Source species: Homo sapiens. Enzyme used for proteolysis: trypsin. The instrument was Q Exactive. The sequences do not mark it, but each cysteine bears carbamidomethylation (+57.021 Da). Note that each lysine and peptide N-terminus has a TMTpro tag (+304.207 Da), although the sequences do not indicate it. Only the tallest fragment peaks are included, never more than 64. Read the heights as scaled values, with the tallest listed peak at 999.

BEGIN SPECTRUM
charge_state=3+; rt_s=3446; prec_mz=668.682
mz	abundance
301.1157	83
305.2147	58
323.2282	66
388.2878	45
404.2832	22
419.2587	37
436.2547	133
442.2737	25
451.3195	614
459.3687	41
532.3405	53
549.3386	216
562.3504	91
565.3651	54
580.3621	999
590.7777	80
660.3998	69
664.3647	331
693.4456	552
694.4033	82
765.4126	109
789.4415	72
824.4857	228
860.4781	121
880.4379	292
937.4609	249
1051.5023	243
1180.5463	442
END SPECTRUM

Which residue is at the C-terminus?
Lysine, symbol K.

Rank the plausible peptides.
MLDTDGNEMIEK (prob. 99%)

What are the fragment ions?
301.1157 (int(GNE)), 305.2147 (intact tag), 436.2547 (b1), 451.3195 (y1), 549.3386 (b2), 562.3504 (y2-H2O), 580.3621 (y2), 664.3647 (b3), 693.4456 (y3), 765.4126 (b4), 824.4857 (y4), 880.4379 (b5), 937.4609 (b6), 1051.5023 (b7), 1180.5463 (b8)

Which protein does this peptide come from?
Calcium uptake protein 2, mitochondrial (MICU2, Q8IYU8), residues 183 to 194.

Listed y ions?
y1, y2, y3 and y4.

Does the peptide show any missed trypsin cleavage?
The peptide contains none.